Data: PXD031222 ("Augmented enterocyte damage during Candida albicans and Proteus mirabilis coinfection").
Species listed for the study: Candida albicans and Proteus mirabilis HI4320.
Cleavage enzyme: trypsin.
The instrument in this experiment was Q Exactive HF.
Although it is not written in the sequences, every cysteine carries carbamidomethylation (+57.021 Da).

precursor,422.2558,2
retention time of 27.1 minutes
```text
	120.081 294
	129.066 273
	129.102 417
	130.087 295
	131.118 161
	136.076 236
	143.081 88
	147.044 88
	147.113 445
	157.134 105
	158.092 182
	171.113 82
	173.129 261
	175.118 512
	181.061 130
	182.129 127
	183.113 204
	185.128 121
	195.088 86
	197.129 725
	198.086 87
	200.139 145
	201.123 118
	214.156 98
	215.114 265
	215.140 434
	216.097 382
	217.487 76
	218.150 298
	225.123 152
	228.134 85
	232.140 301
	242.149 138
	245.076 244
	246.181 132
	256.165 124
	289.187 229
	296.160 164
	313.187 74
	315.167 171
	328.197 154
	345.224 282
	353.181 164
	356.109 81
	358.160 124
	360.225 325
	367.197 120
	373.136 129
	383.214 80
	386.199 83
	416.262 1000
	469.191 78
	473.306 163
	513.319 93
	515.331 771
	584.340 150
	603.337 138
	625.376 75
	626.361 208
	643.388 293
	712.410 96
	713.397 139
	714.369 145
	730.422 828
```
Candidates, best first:
1. ISQVAIGR, 99%
Mods: none
Elemental formula: C36H66N12O11
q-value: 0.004
Termini: one end was not made by the enzyme
Stretches of unproven order: none
Ion assignments: 158.09: y1-NH3; 173.13: a2; 175.12: y1; 183.11: b2-H2O; 201.12: b2; 215.11: y2-NH3; 232.14: y2; 242.15: int(AIG); 315.17: int(SQV); 328.20: y3-NH3; 345.22: y3; 416.26: y4; 515.33: y5; 626.36: y6-NH3; 643.39: y6; 712.41: y7-H2O; 713.40: y7-NH3; 730.42: y7